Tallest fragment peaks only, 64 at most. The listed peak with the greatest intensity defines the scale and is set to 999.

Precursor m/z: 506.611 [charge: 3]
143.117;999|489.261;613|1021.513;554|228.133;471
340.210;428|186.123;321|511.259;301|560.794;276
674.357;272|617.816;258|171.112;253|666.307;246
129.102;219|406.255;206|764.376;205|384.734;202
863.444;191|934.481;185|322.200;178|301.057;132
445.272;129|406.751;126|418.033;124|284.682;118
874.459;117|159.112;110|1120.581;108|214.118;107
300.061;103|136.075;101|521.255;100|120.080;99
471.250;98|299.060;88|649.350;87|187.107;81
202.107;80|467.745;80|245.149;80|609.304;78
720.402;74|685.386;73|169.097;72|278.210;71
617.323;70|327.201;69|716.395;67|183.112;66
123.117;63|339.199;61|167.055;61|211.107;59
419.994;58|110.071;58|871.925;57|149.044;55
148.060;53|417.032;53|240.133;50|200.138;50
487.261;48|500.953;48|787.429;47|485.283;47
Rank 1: GILNVSAVDKSTGKE
ID confidence: confident, 99%
Elemental formula: C64H112N18O24
Calculated monoisotopic mass: 1516.8097 Da
Matched intensity: 53%
Taxon: Homo sapiens
Neutral mass: 1516.811 Da
Marked peaks: 143.12 (a2) | 148.06 (y1) | 159.11 (int. VS-28) | 169.10 (int. VS-18) | 171.11 (b2) | 186.12 (int. GK) | 187.11 (int. VS) | 200.14 (int. LN-28) | 214.12 (int. NV) | 228.13 (int. LN) | 327.20 (int. LNV) | 467.75 (y9^2+) | 511.26 (y10^2+) | 521.26 (y5) | 560.79 (y11^2+) | 609.30 (y12-17^2+) | 617.82 (y12^2+) | 649.35 (y6) | 674.36 (y13^2+) | 764.38 (y7) | 863.44 (y8) | 934.48 (y9) | 1021.51 (y10) | 1120.58 (y11)

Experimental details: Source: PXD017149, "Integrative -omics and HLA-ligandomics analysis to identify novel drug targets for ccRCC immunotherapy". Organism of origin: Homo sapiens. HLA class I (W6/32) and class II (Tü39, L243) peptide complexes immunoaffinity purified from tissue; peptides analysed by reversed-phase nanoLC-MS/MS on LTQ Orbitrap, five technical replicates per sample; Proteome Discoverer search, unspecific cleavage, 5% FDR. Sample conditions: material: tumor tissue; clinical group: clear cell renal cell carcinoma; extract: HLA class II peptides (Tü39 and L243 immunoprecipitation). Prep note: protease digestion skipped. Instrument: LTQ Orbitrap, HCD.